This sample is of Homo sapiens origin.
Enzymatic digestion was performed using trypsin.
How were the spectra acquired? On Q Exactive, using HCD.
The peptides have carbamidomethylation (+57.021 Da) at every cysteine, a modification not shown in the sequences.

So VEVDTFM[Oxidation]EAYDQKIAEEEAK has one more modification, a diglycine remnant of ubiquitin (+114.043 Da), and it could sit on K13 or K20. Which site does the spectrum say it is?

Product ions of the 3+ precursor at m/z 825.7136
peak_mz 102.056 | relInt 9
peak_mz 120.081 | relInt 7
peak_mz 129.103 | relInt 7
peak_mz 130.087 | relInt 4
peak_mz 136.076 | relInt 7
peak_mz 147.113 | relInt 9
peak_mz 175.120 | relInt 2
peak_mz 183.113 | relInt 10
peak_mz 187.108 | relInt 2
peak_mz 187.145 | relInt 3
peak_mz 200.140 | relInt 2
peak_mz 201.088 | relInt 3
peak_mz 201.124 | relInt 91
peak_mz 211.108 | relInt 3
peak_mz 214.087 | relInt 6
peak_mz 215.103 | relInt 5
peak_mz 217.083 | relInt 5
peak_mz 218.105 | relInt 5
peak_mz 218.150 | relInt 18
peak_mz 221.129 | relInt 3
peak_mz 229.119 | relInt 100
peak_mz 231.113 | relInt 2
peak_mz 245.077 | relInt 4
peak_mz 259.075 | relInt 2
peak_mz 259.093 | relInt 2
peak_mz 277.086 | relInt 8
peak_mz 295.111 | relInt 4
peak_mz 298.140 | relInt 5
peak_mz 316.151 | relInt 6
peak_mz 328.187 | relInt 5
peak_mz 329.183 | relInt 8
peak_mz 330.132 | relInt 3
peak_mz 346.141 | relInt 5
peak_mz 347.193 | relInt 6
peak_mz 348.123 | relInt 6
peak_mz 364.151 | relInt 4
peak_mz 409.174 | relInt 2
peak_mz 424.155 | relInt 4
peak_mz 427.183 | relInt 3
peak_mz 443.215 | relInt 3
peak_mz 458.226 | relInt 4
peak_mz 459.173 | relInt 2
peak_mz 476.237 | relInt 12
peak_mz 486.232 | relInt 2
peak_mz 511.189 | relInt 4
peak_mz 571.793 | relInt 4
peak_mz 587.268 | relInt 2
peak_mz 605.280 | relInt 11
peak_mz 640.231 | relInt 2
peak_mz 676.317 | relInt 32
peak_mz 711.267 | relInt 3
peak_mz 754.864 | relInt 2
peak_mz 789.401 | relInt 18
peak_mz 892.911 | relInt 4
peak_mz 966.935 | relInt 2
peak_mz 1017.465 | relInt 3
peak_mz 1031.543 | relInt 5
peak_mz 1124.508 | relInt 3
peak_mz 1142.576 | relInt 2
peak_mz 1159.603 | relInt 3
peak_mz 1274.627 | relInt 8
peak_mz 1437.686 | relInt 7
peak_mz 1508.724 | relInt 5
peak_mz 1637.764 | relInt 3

Evidence: y2 at 218.150, y6 at 676.317 and y7 at 789.401. Fits K13. Does not fit K20. VEVDTFM[Oxidation]EAYDQK[GG]IAEEEAK, with K13 as the site.

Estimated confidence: 99%
Identified fragments: immonium E (102.056), immonium F (120.081), y1-18 (129.103), y1-17 (130.087), immonium Y (136.076), y1 (147.113), internal-VD-28 (187.108), y2-18 (200.140), internal-EA (201.088), a2 (201.124), b2-18 (211.108), internal-VD (215.103), internal-DT (217.083), y2 (218.150), b2 (229.119), internal-M[Oxidation]E-18 (259.075), internal-EE (259.093), internal-M[Oxidation]E (277.086), internal-FM[Oxidation] (295.111), internal-VDT-18 (298.140), internal-VDT (316.151), b3 (328.187), y3-18 (329.183), internal-AEE (330.132), internal-DTF-18 (346.141), y3 (347.193), internal-M[Oxidation]EA (348.123), internal-DTF (364.151), internal-FM[Oxidation]E (424.155), b4 (443.215), y4-18 (458.226), internal-AEEE (459.173), y4 (476.237), internal-DQK[GG] (486.232), internal-DTFM[Oxidation] (511.189), y9-17(2+) (571.793), y5-18 (587.268), y5 (605.280), y6 (676.317), y12(2+) (754.864), y7 (789.401), y14(2+) (892.911), y8 (1031.543), y9-17 (1142.576), y9 (1159.603), y10 (1274.627), y11 (1437.686), y12 (1508.724), y13 (1637.764)